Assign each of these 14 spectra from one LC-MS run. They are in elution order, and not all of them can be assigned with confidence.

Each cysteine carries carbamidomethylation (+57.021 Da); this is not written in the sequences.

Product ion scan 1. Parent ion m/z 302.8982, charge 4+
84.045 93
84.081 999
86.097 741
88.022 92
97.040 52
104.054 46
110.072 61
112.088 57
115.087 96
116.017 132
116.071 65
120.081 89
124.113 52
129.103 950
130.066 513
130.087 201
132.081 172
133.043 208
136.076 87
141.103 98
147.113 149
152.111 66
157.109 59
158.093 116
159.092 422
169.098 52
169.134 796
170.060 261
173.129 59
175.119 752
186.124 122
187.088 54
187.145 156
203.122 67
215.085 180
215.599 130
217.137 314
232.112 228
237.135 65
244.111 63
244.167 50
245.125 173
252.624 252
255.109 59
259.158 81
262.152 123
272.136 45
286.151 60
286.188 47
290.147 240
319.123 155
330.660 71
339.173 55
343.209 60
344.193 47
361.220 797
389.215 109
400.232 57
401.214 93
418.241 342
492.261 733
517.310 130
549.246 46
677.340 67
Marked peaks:
84.081  K-NH3 immonium
129.103  y1-H2O
159.092  W immonium
418.241  y3
133.043  C(cam) immonium
130.087  y1-NH3
147.113  y1
517.310  y4
186.124  b2
401.214  y3-NH3
259.158  y4^2
330.660  y5-NH3^2
677.340  y5
152.111  y2^2
112.088  R-NH3 immonium
400.232  y3-H2O
339.173  y5^2
169.098  b2-NH3
286.188  y2-NH3
Best hit: GKCWCVDRK
Reliability: 0.99
Backbone bonds with an ion: 6 of 8; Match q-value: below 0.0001

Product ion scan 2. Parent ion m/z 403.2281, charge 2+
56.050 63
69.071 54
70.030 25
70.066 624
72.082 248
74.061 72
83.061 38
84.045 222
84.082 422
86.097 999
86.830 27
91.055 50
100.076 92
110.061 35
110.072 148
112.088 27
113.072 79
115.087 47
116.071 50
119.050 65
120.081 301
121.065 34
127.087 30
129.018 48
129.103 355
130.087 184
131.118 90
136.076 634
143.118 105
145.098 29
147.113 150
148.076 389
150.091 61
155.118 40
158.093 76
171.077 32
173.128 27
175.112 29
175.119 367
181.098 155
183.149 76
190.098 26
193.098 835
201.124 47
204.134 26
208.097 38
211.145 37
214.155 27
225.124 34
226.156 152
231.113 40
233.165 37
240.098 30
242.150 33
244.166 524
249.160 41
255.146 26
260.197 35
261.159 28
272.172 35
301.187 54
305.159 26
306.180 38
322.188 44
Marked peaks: -
Best hit: no reliable match

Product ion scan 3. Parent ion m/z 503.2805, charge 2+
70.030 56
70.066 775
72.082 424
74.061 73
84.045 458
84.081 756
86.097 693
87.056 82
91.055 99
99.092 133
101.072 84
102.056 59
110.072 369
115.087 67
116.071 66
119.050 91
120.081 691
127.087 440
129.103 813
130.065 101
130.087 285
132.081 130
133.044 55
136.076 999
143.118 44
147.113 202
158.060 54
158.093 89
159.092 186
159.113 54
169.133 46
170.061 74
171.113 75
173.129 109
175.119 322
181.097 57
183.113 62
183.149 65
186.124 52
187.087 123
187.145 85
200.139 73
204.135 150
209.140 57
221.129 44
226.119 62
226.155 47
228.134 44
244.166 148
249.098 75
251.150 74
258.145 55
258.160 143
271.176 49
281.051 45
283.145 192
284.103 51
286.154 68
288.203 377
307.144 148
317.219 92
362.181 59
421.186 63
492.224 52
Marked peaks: -
Best hit: no reliable match

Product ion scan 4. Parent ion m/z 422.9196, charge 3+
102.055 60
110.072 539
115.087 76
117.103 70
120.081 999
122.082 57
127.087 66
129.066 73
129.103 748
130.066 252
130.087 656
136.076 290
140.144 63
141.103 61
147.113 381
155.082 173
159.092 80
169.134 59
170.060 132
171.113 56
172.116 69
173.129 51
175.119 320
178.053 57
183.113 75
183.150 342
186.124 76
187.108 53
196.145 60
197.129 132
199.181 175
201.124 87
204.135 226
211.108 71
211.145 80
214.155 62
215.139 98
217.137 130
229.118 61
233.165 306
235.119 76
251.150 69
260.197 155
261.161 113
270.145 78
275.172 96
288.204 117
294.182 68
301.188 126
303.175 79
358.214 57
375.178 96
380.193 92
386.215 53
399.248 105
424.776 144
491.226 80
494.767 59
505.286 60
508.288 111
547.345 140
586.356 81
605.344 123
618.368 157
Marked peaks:
129.103  y1-H2O
130.087  y1-NH3
110.072  H immonium
147.113  y1
260.197  y2
547.345  y5
399.248  y7^2
380.193  int IEH
211.108  b2-NH3
102.055  E immonium
Best hit: VQIEHISSLIK
Reliability: 0.75

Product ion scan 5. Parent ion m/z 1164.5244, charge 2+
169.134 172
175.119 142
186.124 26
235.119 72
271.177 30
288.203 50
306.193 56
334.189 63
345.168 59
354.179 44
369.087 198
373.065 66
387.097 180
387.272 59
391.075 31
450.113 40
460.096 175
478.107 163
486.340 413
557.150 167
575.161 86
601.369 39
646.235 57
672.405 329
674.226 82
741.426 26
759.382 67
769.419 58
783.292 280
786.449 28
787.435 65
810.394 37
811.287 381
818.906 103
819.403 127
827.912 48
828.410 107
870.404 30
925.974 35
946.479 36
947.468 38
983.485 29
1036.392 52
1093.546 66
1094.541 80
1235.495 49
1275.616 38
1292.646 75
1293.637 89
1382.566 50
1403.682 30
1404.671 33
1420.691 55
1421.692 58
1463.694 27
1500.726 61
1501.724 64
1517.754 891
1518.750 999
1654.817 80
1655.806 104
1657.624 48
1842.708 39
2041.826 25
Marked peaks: -
Best hit: unassigned

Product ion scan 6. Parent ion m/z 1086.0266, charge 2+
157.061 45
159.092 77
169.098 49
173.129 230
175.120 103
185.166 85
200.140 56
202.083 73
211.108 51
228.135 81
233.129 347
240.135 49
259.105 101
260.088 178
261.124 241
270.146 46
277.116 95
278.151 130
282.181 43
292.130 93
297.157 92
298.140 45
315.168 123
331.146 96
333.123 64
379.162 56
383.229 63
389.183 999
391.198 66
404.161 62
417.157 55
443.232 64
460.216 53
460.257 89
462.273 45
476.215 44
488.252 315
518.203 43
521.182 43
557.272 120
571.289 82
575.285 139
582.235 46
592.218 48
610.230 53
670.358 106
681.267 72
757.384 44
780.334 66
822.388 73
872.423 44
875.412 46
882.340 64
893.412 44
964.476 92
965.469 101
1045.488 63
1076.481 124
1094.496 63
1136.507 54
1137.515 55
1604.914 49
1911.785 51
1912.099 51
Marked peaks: -
Best hit: no confident match

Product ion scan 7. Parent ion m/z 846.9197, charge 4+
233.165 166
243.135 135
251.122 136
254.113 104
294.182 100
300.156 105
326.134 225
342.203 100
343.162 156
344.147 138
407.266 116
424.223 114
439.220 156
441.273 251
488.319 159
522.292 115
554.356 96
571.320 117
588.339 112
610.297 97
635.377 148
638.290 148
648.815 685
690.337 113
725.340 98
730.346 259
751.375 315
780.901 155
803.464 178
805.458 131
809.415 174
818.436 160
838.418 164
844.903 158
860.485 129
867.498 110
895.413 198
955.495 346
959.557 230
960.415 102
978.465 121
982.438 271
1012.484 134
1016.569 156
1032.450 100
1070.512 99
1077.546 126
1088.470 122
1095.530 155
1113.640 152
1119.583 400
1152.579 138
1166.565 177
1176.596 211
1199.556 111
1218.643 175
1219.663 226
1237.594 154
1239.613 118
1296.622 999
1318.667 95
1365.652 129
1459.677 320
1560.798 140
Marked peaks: -
Best hit: unknown

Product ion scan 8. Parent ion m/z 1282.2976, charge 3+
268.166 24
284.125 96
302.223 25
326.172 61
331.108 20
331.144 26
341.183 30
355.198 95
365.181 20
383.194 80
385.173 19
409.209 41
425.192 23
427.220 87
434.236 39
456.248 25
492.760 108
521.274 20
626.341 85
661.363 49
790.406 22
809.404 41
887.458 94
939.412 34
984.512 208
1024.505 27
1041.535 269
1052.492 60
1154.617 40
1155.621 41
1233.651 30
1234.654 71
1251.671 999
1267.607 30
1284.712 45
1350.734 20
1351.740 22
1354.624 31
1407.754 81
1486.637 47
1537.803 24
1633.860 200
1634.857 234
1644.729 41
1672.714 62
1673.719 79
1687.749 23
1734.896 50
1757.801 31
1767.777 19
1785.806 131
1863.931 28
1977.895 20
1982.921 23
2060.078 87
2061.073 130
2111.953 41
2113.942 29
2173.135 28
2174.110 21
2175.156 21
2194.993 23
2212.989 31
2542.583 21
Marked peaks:
1251.671  y12
1041.535  y10
1634.857  y16 M+1
984.512  y9
1633.860  y16
1785.806  b16
2061.073  y20 M+1
492.760  y9^2
284.125  int PEG
887.458  y8
427.220  int PVET
2060.078  y20
626.341  y12^2
1407.754  y14
383.194  int PEGV
1673.719  b15 M+1
1234.654  y12-NH3
1672.714  b15
326.172  int PVE
1734.896  y17
661.363  y6
1486.637  b14
1155.621  y11 M+1
1644.729  a15
1154.617  y11
434.236  y4
1757.801  a16
1233.651  y12-H2O
1863.931  y18
2173.135  y21
1024.505  y10-NH3
331.144  b3
268.166  int PLG
425.192  int WTH
2194.993  b20-NH3
1351.740  y13 M+1
790.406  y7
1350.734  y13
521.274  y10^2
385.173  int TPEG
1767.777  b16-H2O
Best hit: VACTSSQGPSSWTHWLPVETPEGVPLGPPENISATR
Reliability: 0.90
Backbone bonds with an ion: 17 of 35; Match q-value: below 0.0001

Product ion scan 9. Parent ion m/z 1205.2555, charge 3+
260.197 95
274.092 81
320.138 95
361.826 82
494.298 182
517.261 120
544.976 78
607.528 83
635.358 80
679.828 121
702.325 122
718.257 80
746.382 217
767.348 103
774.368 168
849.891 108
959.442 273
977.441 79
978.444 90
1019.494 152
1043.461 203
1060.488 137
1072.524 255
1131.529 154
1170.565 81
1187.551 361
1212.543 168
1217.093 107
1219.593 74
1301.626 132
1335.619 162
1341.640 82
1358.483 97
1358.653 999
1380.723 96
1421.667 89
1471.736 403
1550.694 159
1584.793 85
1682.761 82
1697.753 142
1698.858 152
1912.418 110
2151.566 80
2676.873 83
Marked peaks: -
Best hit: no reliable match

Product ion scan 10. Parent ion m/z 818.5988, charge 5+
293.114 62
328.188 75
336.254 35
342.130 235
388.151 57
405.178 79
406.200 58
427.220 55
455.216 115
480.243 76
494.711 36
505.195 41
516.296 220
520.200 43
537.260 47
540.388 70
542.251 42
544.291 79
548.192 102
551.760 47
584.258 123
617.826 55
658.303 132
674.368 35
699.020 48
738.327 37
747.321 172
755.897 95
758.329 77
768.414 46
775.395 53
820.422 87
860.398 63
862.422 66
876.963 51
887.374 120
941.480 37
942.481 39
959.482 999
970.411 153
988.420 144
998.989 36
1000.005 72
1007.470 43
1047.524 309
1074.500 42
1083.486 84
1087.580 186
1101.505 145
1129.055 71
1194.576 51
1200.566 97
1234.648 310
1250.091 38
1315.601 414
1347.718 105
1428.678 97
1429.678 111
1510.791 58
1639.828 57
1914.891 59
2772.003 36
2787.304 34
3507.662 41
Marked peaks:
959.482  y8
1315.601  b11
1234.648  y10
1047.524  y17^2
342.130  int PDE
516.296  y4
1087.580  y9
747.321  int PDEIEY
970.411  b8-H2O
1101.505  b9
988.420  b8
658.303  b11^2
584.258  int PDEIE
887.374  b7
455.216  int PDEI
1429.678  b12 M+1
1347.718  y11
548.192  b4
1200.566  b10
1428.678  b12
755.897  y12^2
820.422  y13^2
1083.486  b9-H2O
544.291  y9^2
405.178  int FQE
758.329  b6
480.243  y8^2
328.188  int LVD
1129.055  y18^2
862.422  y7
293.114  int EY
406.200  int IEY
1510.791  y12
1639.828  y13
617.826  y10^2
775.395  y6
876.963  y14^2
520.200  a4
542.251  b9-H2O^2
505.195  int EYPD
941.480  y15^2
494.711  b8^2
998.989  y16^2
674.368  y11^2
Best hit: SYCHPIETLVDIFQEYPDEIEYIFKPSCVPLMR
Reliability: 0.99
Backbone bonds with an ion: 22 of 32; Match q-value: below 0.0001

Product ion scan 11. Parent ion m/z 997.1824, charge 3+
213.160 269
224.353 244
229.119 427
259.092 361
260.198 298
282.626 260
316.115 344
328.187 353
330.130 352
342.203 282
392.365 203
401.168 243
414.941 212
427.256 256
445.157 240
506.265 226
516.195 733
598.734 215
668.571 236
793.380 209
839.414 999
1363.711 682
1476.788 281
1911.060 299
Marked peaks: -
Best hit: no peptide assigned
Some peaks fit a peptide that may have been co-isolated: DAEEAISQTIDTIVDMIK [z=2] - y2 260.198, b3 316.115, b4 445.157, y4 506.265, b5 516.195, y12 1363.711

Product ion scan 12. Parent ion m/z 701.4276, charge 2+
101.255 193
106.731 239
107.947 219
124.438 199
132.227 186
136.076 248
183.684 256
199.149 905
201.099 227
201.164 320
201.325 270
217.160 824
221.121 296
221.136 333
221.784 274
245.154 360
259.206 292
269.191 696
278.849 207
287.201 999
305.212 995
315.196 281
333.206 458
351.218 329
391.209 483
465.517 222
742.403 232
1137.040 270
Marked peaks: -
Best hit: none found

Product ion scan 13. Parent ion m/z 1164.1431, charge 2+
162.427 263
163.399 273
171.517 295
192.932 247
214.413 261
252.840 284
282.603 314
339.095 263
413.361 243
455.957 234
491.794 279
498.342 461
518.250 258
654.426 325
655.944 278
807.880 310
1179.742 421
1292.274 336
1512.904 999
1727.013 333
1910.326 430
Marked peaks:
1512.904  y14
498.342  y4
1179.742  y11
1727.013  y16
654.426  y6
Best hit: LPDDCTIGYIVEALLGVPLIR
Reliability: 0.90
Backbone bonds with an ion: 5 of 20; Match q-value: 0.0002

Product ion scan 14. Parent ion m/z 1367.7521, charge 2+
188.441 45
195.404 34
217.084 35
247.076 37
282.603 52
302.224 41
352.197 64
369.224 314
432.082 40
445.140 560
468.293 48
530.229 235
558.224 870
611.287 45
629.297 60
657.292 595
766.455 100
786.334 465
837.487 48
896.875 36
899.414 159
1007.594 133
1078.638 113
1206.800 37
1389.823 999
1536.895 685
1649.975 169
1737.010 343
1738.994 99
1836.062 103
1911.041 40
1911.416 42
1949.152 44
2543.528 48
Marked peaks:
1389.823  y14
558.224  b5
1536.895  y15
657.292  b6
445.140  b4
786.334  b7
1737.010  y17
369.224  y3
530.229  a5
1649.975  y16
899.414  b8
1007.594  y10
1078.638  y11
1836.062  y18
766.455  y7
352.197  y3-NH3
629.297  a6
468.293  y4
837.487  y8
1949.152  y19
247.076  int MD
Best hit: [Gln->pyro-Glu]-QSMDLVELVSLFPTLAGLAGLQVPPR
Reliability: 0.99
Backbone bonds with an ion: 15 of 25; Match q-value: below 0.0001

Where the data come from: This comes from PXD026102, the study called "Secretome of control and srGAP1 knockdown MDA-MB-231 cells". Sampled organism(s): Homo sapiens. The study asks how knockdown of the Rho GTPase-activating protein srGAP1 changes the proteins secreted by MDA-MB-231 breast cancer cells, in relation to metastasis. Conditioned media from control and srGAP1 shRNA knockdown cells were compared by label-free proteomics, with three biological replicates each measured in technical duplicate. The sample was digested using trypsin. The peptides were measured on Q Exactive HF.